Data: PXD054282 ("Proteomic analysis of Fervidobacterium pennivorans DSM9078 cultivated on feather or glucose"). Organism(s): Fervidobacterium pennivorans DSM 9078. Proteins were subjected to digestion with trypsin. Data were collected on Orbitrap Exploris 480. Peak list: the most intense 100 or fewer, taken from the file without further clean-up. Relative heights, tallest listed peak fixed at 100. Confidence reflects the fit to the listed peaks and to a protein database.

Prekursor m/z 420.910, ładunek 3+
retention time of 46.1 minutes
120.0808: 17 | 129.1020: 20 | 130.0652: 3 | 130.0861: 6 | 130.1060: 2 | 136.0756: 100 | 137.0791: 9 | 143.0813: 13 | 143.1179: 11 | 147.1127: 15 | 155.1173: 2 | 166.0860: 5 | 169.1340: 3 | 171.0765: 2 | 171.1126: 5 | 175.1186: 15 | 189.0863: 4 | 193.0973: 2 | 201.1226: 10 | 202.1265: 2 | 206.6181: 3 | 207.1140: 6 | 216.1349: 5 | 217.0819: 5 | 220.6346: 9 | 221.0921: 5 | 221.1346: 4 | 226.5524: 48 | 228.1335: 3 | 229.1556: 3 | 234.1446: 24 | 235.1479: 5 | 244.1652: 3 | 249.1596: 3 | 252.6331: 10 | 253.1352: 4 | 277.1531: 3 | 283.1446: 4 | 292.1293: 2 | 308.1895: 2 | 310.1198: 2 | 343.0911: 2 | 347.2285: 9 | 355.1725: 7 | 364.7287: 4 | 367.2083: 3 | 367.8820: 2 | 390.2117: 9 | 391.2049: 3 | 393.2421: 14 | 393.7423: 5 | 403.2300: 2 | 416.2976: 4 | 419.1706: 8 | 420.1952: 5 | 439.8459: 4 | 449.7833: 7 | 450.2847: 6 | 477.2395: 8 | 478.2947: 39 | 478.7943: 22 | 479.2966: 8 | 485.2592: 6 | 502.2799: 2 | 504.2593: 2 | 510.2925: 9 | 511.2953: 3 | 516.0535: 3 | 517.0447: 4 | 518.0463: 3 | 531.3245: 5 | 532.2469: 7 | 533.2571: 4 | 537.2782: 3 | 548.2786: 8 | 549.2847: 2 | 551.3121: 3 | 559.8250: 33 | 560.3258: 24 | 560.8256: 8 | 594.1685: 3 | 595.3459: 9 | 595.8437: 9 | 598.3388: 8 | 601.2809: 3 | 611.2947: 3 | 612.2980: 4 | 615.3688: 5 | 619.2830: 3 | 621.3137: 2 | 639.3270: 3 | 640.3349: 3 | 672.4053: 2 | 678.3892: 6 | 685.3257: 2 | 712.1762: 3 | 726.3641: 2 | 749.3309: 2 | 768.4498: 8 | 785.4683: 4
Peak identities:
ion	m/z
Y immonium	136.0756
Y immonium M+1	137.0791
b2	143.0813
y1	175.1186
int. GLG	228.1335
int. AYG	292.1293
y5^2+	308.1895
y6^2+	364.7287
y7^2+	393.2421
y7^2+ M+1	393.7423
y8^2+	449.7833
y8^2+ M+1	450.2847
y9^2+	478.2947
y9^2+ M+1	478.7943
y9^2+ M+2	479.2966
y4-NH3	485.2592
y4	502.2799
y10-NH3^2+	551.3121
y10^2+	559.8250
y10^2+ M+1	560.3258
y10^2+ M+2	560.8256
y11^2+	595.3459
y11^2+ M+1	595.8437
y5-NH3	598.3388
y5	615.3688
y7-NH3	768.4498
y7	785.4683
Suggested sequence: AAYGLGIINGRR [confident, 99%]
PTMs: none; Elemental formula: C55H93N19O15; Intensity explained: 47%; From protein: Membrane carboxypeptidase (Penicillin-binding protein) (Ferpe_1140, H9UCJ8); Precursor neutral mass: 1259.708 Da
Probably co-isolated: M[Oxidation]RDISEYLSK [z=3] - y1 147.1127, y2 234.1446, y3 347.2285, b3 419.1706, y4 510.2925, b5 619.2830, y6 726.3641